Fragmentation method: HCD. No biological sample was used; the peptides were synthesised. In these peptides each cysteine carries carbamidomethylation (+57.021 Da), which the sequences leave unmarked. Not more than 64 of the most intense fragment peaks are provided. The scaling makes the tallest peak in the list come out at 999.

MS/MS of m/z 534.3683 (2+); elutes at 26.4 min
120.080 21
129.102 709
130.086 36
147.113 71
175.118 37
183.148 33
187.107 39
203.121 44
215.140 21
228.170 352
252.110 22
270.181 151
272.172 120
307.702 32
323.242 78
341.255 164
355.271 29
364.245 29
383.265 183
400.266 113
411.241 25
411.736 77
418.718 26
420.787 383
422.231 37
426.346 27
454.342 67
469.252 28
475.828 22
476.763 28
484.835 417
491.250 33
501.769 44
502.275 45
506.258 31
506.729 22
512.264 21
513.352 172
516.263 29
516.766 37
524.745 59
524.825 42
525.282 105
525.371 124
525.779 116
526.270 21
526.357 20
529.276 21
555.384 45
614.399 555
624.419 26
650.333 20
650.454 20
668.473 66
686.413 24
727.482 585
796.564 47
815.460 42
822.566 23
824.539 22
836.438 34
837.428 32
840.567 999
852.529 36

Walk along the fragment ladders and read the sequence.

A precursor at m/z 534.3683 with charge 2+ means a neutral mass of 1066.722 Da.

The y series goes from the C-terminus, and its starting value is water plus a proton (19.018):
y1 175.118: +156.100 = R
y2 272.172: +97.054 = P
y3 400.266: +128.094 = K
y4 513.352: +113.086 = L/I
y5 614.399: +101.047 = T
y6 727.482: +113.083 = L/I
y7 840.567: +113.085 = L/I
End of the y ladder to MH+: 227.16 = possibly K + V (order not shown)

From a start of one proton (1.007), the b ions read from the N-terminal end:
b2 228.170: +227.163 = possibly K + V (order not shown)
b3 341.255: +113.085 = L/I
b4 454.342: +113.087 = L/I
b5 555.384: +101.042 = T
b6 668.473: +113.089 = L/I
b7 796.564: +128.091 = K
Delta mass, final b ion to full peptide (MH+ minus water): 253.15 = possibly P + R (order not shown)

Sequence with mass gaps: <227.163>LLTLKPR. L = Leu or Ile.

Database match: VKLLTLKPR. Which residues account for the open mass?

227.163 = VK (calculated 227.163)
Peptide mass: 1066.723 Da (calculated).

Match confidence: 99%
Fragment assignments: {"y(1)": 175.118, "internal LT": 215.140, "b(2)": 228.170, "y(2)": 272.172, "y(5)^2": 307.702, "b(3)-18": 323.242, "b(3)": 341.255, "internal KLL": 355.271, "y(6)^2": 364.245, "y(3)": 400.266, "y(7)^2": 420.787, "a(4)": 426.346, "b(4)": 454.342, "y(8)-18^2": 475.828, "y(8)^2": 484.835, "y(4)": 513.352, "b(5)": 555.384, "y(5)": 614.399, "b(6)-18": 650.454, "b(6)": 668.473, "y(6)": 727.482, "b(7)": 796.564, "y(7)": 840.567}